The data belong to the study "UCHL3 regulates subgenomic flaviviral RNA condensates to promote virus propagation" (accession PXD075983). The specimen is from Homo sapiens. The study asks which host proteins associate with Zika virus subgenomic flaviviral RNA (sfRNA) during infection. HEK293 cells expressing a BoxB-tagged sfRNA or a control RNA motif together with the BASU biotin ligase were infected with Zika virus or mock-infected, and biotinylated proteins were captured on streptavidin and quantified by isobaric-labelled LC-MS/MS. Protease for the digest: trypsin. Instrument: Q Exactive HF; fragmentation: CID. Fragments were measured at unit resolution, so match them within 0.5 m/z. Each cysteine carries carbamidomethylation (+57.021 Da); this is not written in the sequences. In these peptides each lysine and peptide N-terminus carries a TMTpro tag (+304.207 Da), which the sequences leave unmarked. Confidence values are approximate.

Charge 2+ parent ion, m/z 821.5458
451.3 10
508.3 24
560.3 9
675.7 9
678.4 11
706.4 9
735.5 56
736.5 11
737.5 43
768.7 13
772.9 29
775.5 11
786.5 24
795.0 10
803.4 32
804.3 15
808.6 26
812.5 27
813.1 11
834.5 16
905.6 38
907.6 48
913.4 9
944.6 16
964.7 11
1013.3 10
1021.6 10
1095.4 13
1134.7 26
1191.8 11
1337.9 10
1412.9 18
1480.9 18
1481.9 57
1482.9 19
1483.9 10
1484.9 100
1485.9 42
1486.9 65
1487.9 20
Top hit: KAVGGLGK (prob. 99%)
Formula: C56[13C]21H135N13[15N]6O18
Calculated monoisotopic mass: 1641.0759 Da
Bond coverage: 7 of 7
Observed mass: 1641.077 Da
Residues whose order the peaks leave open: none
Peak assignments: 735.5 = y_5, 907.6 = b_3, 737.5 = b_1, 905.6 = y_7, 812.5 = precursor-H2O++, 808.6 = b_2, 1134.7 = b_6, 508.3 = y_2, 834.5 = y_6, 736.5 = y_5 isotope, 964.7 = b_4, 1191.8 = b_7, 678.4 = y_4, 451.3 = y_1, 1021.6 = b_5